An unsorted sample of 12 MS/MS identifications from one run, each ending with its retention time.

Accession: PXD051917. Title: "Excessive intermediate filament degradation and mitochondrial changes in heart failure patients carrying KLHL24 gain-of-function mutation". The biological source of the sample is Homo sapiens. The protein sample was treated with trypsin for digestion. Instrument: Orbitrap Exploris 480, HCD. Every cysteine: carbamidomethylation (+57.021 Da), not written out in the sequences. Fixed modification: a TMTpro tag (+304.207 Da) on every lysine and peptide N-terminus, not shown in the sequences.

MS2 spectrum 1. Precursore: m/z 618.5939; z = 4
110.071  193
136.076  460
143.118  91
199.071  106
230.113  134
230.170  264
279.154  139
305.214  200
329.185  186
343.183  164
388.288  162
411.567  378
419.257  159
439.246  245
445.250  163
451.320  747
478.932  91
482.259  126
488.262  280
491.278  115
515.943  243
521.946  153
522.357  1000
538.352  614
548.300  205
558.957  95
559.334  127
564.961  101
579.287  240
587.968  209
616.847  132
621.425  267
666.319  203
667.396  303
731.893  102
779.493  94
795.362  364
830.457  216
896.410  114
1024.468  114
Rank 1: GEGHKDTETESAVAK
Probability correct: 99%
Alternative assignments: -
Peak annotations: 451.320: y1; 522.357: y2; 621.425: y3; 779.493: y5; 491.278: b2; 548.300: b3; 343.183: b4++; 559.334: b5++; 616.847: b6++; 411.567: b6+++; 445.250: b7+++; 731.893: b8++; 488.262: b8+++; 521.946: b9+++; 564.961: b10+++; 110.071: imm(H); 305.214: intact tag
tR = 57.9 min

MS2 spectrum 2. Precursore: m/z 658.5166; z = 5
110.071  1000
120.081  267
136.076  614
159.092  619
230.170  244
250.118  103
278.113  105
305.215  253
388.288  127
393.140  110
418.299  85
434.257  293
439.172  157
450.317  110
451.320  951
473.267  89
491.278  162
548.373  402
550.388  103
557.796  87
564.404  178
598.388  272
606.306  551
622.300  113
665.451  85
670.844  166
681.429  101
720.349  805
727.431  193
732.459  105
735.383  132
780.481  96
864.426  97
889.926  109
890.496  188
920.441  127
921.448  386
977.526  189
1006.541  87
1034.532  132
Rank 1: EGDNVNYDWIHWDPEHSYEFK
Probability correct: 99%
Alternative assignments: -
Peak annotations: 451.320: y1; 598.388: y2; 727.431: y3; 890.496: y4; 977.526: y5; 557.796: y6++; 670.844: y8++; 889.926: y11++; 434.257: b1; 491.278: b2; 606.306: b3; 720.349: b4; 473.267: b2-H2O; 250.118: int NY-CO; 278.113: int NY; 393.140: int NYD; 439.172: int HWD; 110.071: imm(H); 120.081: imm(F); 136.076: imm(Y); 159.092: imm(W); 305.215: intact tag
tR = 110.7 min

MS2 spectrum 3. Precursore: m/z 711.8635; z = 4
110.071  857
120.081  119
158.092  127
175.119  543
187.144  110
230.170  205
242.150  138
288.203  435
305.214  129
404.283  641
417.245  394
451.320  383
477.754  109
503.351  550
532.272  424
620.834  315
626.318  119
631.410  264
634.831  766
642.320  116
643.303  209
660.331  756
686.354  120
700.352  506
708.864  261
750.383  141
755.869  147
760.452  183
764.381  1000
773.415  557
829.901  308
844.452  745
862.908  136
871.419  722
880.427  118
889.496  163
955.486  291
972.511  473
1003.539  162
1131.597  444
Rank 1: VVQEENQHMQMTIQALQDELR
Probability correct: 99%
Alternative assignments: -
Peak annotations: 175.119: y1; 288.203: y2; 417.245: y3; 532.272: y4; 660.331: y5; 773.415: y6; 844.452: y7; 972.511: y8; 404.283: b1; 503.351: b2; 631.410: b3; 760.452: b4; 889.496: b5; 1003.539: b6; 1131.597: b7; 634.831: b8++; 700.352: b9++; 764.381: b10++; 829.901: b11++; 880.427: b12++; 158.092: y1-NH3; 642.320: y5-H2O; 643.303: y5-NH3; 955.486: y8-NH3; 477.754: y8-H2O++; 626.318: b8-NH3++; 755.869: b10-NH3++; 871.419: b12-H2O++; 242.150: int IQ; 110.071: imm(H); 305.214: intact tag
tR = 114.5 min

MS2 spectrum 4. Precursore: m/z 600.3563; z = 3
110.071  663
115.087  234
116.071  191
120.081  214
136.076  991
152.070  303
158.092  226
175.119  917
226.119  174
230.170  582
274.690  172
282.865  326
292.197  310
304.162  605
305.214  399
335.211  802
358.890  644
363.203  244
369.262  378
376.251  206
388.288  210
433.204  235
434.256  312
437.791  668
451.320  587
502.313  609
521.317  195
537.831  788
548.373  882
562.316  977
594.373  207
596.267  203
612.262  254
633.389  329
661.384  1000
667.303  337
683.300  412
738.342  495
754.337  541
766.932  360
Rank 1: EQVPPPAVEPK
Probability correct: 99%
Alternative assignments: -
Peak annotations: 451.320: y1; 548.373: y2; 274.690: y2++; 521.317: y7++; 434.256: b1; 562.316: b2; 661.384: b3; 633.389: a3; 363.203: int PPPA; 305.214: intact tag
tR = 78.2 min

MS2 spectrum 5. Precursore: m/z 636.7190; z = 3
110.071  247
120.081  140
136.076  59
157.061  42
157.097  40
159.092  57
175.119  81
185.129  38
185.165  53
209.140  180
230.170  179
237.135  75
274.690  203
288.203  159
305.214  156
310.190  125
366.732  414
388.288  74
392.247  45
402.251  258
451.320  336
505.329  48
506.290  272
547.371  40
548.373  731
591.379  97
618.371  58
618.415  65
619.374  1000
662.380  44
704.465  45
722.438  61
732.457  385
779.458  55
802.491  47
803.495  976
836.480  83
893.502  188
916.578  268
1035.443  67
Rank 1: SNLLALVGGGSSPK
Probability correct: 99%
Alternative assignments: -
Peak annotations: 451.320: y1; 548.373: y2; 274.690: y2++; 722.438: y4; 779.458: y5; 836.480: y6; 893.502: y7; 392.247: b1; 506.290: b2; 619.374: b3; 732.457: b4; 803.495: b5; 916.578: b6; 591.379: a3; 704.465: a4; 157.097: int VG; 185.129: int LA; 305.214: intact tag
tR = 112.3 min

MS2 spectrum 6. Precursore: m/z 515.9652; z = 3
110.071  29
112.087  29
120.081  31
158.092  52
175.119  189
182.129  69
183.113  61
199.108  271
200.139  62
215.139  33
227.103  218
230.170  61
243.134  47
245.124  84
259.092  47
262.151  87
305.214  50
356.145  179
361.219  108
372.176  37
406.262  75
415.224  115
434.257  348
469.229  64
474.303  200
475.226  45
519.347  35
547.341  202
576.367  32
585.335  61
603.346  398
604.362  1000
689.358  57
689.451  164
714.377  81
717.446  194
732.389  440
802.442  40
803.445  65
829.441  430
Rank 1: ELGLPEELVSR
Probability correct: 99%
Alternative assignments: -
Peak annotations: 175.119: y1; 262.151: y2; 361.219: y3; 474.303: y4; 603.346: y5; 732.389: y6; 829.441: y7; 415.224: y7++; 434.257: b1; 547.341: b2; 604.362: b3; 717.446: b4; 158.092: y1-NH3; 245.124: y2-NH3; 585.335: y5-H2O; 714.377: y6-H2O; 406.262: a1; 519.347: a2; 576.367: a3; 689.451: a4; 199.108: int PE-CO; 215.139: int EL-CO; 227.103: int PE; 243.134: int EL; 259.092: int EE; 356.145: int PEE; 372.176: int EEL; 469.229: int LPEE; 112.087: imm(R-NH3); 305.214: intact tag
tR = 103.2 min

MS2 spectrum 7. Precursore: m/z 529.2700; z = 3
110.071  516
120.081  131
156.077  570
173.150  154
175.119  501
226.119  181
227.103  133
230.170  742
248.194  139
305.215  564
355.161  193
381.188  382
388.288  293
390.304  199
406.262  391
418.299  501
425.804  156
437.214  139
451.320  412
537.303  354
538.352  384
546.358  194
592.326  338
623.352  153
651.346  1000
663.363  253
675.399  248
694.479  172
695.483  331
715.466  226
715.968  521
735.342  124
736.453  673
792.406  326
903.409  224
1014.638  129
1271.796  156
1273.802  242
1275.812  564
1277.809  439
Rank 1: TMNISPEQPQH
Probability correct: 99%
Alternative assignments: -
Peak annotations: 156.077: y1; 381.188: y3; 735.342: y6; 406.262: b1; 537.303: b2; 651.346: b3; 623.352: a3; 355.161: int PEQ; 110.071: imm(H); 305.215: intact tag
tR = 69.0 min

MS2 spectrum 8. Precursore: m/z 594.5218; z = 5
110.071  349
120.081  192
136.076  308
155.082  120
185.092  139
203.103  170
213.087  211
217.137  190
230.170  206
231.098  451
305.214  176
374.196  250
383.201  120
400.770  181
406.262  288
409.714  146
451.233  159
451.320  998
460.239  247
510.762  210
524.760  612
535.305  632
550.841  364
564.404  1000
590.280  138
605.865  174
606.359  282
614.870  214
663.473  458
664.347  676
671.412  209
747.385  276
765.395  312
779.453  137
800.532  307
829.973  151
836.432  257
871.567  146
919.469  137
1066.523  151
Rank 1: TEETATEMLTSELQTQAHVIK
Probability correct: 99%
Alternative assignments: -
Peak annotations: 451.320: y1; 564.404: y2; 663.473: y3; 800.532: y4; 400.770: y4++; 871.567: y5; 550.841: y7++; 614.870: y8++; 671.412: y9++; 779.453: y11++; 829.973: y12++; 406.262: b1; 535.305: b2; 664.347: b3; 765.395: b4; 836.432: b5; 1066.523: b7; 605.865: y8-H2O++; 606.359: y8-NH3++; 747.385: b4-H2O; 919.469: b6-H2O; 203.103: int ET-CO; 213.087: int ET-H2O; 231.098: int ET; 110.071: imm(H); 305.214: intact tag
tR = 114.9 min

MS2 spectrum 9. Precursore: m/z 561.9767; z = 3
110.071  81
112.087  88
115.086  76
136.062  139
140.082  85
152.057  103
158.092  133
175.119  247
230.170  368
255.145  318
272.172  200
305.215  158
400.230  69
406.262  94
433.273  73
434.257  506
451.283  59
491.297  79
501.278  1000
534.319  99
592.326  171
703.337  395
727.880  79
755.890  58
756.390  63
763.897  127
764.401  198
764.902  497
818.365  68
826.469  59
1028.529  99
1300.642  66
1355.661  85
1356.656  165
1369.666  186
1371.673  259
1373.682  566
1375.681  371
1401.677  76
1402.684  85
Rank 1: EKDSDTQPR
Probability correct: 99%
Alternative assignments: -
Peak annotations: 175.119: y1; 272.172: y2; 400.230: y3; 501.278: y4; 703.337: y6; 818.365: y7; 434.257: b1; 491.297: b3++; 592.326: b5++; 158.092: y1-NH3; 255.145: y2-NH3; 406.262: a1; 112.087: imm(R-NH3); 305.215: intact tag
tR = 44.0 min

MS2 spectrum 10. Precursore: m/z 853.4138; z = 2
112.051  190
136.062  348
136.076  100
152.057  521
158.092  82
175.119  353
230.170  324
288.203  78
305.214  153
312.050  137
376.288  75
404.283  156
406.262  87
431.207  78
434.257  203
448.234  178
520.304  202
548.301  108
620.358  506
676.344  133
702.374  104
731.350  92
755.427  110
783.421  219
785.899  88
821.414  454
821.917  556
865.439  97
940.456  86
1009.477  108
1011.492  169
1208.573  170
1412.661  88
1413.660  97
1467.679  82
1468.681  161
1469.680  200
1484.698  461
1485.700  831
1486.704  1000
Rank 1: ENM[Oxidation]AYTVECLR
Probability correct: 99%
Alternative assignments: -
Peak annotations: 175.119: y1; 288.203: y2; 448.234: y3; 676.344: y5; 940.456: y7; 1011.492: y8; 434.257: b1; 548.301: b2; 158.092: y1-NH3; 431.207: y3-NH3; 1208.573: y10-CH4SO; 702.374: b4-CH4SO; 865.439: b5-CH4SO; 406.262: a1; 520.304: a2; 821.414: precursor-CH4SO++; 136.076: imm(Y); 305.214: intact tag; 821.917: precursor-CH4SO++ isotope
tR = 74.8 min

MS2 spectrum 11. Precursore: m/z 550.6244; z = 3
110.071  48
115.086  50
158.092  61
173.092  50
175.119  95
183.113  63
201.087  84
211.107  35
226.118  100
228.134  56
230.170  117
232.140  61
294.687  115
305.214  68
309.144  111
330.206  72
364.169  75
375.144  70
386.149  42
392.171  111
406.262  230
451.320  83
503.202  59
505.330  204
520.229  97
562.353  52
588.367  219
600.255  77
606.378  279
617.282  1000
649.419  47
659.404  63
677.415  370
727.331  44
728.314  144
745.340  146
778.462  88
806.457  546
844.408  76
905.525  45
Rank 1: TVTAEVQPQCGR
Probability correct: 99%
Alternative assignments: -
Peak annotations: 175.119: y1; 232.140: y2; 392.171: y3; 520.229: y4; 617.282: y5; 309.144: y5++; 745.340: y6; 844.408: y7; 406.262: b1; 505.330: b2; 606.378: b3; 677.415: b4; 806.457: b5; 905.525: b6; 158.092: y1-NH3; 375.144: y3-NH3; 503.202: y4-NH3; 600.255: y5-NH3; 728.314: y6-NH3; 588.367: b3-H2O; 659.404: b4-H2O; 649.419: a4; 778.462: a5; 173.092: int TA; 201.087: int AE; 226.118: int QP; 228.134: int VQ; 386.149: int PQC; 305.214: intact tag
tR = 61.6 min

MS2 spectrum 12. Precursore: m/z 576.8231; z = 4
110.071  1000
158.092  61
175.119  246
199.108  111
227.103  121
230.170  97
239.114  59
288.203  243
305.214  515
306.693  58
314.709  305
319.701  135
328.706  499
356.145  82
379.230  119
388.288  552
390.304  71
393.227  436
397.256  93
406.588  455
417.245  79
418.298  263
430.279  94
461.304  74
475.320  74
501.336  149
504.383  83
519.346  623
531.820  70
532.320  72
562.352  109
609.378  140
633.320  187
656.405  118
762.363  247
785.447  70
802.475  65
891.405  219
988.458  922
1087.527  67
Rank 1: ITHEKVPEESEELR
Probability correct: 99%
Alternative assignments: -
Peak annotations: 175.119: y1; 288.203: y2; 417.245: y3; 633.320: y5; 762.363: y6; 891.405: y7; 988.458: y8; 1087.527: y9; 418.298: b1; 519.346: b2; 656.405: b3; 328.706: b3++; 785.447: b4; 393.227: b4++; 609.378: b5++; 406.588: b5+++; 158.092: y1-NH3; 501.336: b2-H2O; 319.701: b3-H2O++; 390.304: a1; 199.108: int PE-CO; 227.103: int PE; 239.114: int TH; 356.145: int PEE; 562.352: int EK; 110.071: imm(H); 305.214: intact tag
tR = 69.6 min